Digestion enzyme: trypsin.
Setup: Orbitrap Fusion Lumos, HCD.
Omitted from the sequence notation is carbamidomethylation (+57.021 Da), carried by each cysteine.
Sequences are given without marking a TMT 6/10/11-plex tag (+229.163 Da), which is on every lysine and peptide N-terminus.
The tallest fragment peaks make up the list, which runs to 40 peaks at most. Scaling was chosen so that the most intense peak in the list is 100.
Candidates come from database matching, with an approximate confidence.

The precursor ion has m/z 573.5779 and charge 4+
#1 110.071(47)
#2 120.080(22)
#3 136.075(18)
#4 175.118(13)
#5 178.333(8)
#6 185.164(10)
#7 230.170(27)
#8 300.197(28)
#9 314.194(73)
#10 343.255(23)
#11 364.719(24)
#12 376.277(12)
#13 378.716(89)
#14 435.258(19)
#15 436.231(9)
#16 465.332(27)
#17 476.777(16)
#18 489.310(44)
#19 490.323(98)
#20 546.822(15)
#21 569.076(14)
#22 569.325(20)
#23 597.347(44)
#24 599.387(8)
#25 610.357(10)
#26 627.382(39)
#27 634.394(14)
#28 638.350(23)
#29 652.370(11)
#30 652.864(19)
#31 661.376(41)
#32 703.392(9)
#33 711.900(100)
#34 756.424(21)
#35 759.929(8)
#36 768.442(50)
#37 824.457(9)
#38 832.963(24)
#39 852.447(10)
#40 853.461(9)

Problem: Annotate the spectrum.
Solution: 175.118 y1+ | 436.231 y3+ | 489.310 y6++ | 546.822 y7++ | 597.347 y8++ | 661.376 y9++ | 711.900 y10++ | 768.442 y11++ | 832.963 y12++ | 343.255 b1+ | 490.323 b2+ | 627.382 b3+ | 314.194 b3++ | 756.424 b4+ | 378.716 b4++ | 435.258 b5++ | 652.370 y9-H2O++ | 652.864 y9-NH3++ | 703.392 y10-NH3++ | 759.929 y11-NH3++ | 824.457 y12-NH3++ | 476.777 b6-H2O++ | 599.387 a3+ | 569.076 precursor-H2O++++ | 569.325 precursor-NH3++++ | 110.071 immonium H | 120.080 immonium F | 230.170 tag ion

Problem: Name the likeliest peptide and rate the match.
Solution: IFHELTQTDKALFNR
Est. probability: 99%

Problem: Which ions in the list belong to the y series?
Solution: y1, y3, y6, y7, y8, y9, y10, y11 and y12.

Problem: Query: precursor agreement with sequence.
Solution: The m/z calculates to 573.5783, so the error is -0.6 ppm.

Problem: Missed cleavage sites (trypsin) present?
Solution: 1 found, after K10.

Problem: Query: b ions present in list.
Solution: b1, b2, b3, b4 and b5.